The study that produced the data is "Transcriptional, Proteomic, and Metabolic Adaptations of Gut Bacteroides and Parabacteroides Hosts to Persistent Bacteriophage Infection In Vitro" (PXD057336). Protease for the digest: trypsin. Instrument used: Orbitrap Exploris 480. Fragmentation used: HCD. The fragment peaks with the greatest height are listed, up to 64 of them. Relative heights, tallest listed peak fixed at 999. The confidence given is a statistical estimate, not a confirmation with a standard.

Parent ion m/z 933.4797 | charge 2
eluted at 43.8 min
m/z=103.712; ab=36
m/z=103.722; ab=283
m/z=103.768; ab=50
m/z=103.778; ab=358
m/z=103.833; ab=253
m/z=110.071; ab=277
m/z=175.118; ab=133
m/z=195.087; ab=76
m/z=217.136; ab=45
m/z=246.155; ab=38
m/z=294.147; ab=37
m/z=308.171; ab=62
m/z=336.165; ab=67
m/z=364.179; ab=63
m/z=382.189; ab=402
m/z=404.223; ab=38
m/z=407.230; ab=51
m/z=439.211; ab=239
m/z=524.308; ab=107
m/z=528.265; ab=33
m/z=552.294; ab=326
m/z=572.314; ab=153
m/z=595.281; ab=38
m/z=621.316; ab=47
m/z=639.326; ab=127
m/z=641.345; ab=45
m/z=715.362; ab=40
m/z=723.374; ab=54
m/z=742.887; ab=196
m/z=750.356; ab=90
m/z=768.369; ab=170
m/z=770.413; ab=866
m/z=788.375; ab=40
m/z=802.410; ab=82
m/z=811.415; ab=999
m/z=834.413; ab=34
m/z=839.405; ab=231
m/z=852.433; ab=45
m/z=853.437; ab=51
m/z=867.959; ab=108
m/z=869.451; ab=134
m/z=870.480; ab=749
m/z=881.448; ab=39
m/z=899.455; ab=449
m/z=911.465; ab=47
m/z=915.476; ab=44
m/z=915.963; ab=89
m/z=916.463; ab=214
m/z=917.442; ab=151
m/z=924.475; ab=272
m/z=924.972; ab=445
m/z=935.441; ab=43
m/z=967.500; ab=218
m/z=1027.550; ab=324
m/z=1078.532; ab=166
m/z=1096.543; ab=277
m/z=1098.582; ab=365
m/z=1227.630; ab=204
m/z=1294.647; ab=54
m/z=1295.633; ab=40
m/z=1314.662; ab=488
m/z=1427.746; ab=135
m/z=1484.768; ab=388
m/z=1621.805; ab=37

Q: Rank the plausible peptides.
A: MLHGLSEAKEPTPASAAR (confident, 99%)

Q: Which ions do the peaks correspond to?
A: 110.071 [imm H]; 175.118 [y(1)]; 195.087 [int HG]; 217.136 [a(2)]; 246.155 [y(2)]; 308.171 [int LHG]; 364.179 [b(3)-H2O]; 382.189 [b(3)]; 404.223 [y(4)]; 439.211 [b(4)]; 552.294 [b(5)]; 572.314 [y(6)]; 621.316 [b(6)-H2O]; 639.326 [b(6)]; 742.887 [y(15)++]; 750.356 [b(7)-H2O]; 768.369 [b(7)]; 770.413 [y(8)]; 802.410 [y(16)-H2O++]; 811.415 [y(16)++]; 839.405 [b(8)]; 867.959 [y(17)++]; 881.448 [y(9)-H2O]; 899.455 [y(9)]; 924.475 [precursor-H2O++]; 924.972 [precursor-NH3++]; 967.500 [b(9)]; 1027.550 [y(10)]; 1078.532 [b(10)-H2O]; 1096.543 [b(10)]; 1098.582 [y(11)]; 1227.630 [y(12)]; 1294.647 [b(12)]; 1314.662 [y(13)]; 1427.746 [y(14)]; 1484.768 [y(15)]

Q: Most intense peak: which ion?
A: The identity of the m/z 811.415 peak is y(16)++: the last 16 residues (HGLSEAKEPTPASAAR), charge 2+.